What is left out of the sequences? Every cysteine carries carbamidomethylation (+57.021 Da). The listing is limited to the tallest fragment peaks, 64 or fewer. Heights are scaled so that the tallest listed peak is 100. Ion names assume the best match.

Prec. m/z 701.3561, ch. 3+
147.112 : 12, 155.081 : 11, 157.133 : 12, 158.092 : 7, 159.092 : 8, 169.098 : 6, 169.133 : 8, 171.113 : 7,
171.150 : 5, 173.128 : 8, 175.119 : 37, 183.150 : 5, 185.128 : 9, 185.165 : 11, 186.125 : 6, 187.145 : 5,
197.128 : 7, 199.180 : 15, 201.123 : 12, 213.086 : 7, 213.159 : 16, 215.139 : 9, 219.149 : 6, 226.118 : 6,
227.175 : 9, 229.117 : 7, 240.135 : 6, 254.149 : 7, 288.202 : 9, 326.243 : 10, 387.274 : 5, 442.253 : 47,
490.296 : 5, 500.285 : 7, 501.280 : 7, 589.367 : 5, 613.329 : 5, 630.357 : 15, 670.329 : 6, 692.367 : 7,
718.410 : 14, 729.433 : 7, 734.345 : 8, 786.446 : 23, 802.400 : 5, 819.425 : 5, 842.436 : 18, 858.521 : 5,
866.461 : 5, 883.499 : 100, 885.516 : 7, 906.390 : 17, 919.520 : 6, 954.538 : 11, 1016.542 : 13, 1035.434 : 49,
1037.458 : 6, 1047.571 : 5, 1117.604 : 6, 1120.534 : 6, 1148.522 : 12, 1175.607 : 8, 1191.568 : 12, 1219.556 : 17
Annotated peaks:
- y1 +R, 175.119
- y3 +LV, 387.274
- y5 +NE, 630.357
- y6 +V, 729.433
- y7 +G, 786.446
- y8 +P, 883.499
- y8^2, 442.253
- y9 +A, 954.538
- b6, 734.345
- b8 +GD, 906.390
- b9 +E, 1035.434
- b10 +L, 1148.522
- b11 +A, 1219.556
- y1-NH3, 158.092
- y5-NH3, 613.329
- a2, 219.149
- a11, 1191.568
- PG internal, 155.081
- LA-CO internal, 157.133
- AP internal, 169.098
- LA internal, 185.128
- LV-CO internal, 185.165
- LV internal, 213.159
- APG internal, 226.118
- PGV internal, 254.149
First choice: VFSREN(+0.98)GDELAPGVNELVR (90%)
Chemical formula: C90H144N26O32
Calculated mass: 2101.0440 Da
Cleavages seen: 10 of 18
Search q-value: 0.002
Observed mass: 2101.046 Da

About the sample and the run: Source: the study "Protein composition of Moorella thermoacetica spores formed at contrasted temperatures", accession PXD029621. The specimen is from Moorella thermoacetica ATCC 39073. Protein digestion was performed with trypsin. Instrument = Exactive Plus; fragmentation = HCD.